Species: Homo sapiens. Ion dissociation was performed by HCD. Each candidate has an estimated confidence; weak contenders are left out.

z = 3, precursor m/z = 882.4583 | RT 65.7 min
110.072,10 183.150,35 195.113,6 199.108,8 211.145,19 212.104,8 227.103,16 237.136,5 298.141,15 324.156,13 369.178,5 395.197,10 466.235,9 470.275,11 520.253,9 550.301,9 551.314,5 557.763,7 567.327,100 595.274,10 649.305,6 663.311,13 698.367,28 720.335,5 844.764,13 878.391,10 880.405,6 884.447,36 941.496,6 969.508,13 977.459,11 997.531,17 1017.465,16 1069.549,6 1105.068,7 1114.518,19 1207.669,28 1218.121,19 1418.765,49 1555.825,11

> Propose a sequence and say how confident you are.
{"LPPEAAEGPEVHPNPLLWMPPPTR": "99%"}

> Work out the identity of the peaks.
470.275 → y4
567.327 → y5
698.367 → y6
884.447 → y7
997.531 → y8
1207.669 → y10
1418.765 → y12
1555.825 → y13
969.508 → y17(2+)
1069.549 → y19(2+)
1105.068 → y20(2+)
1218.121 → y22(2+)
844.764 → y23(3+)
211.145 → b2
550.301 → y5-17
183.150 → a2
195.113 → PP internal
199.108 → PT internal
212.104 → PN internal
227.103 → PE internal
237.136 → VH internal
298.141 → PEA internal
324.156 → PPE internal
369.178 → PEAA internal
395.197 → PPEA internal
595.274 → PPEAAE internal
110.072 → immonium H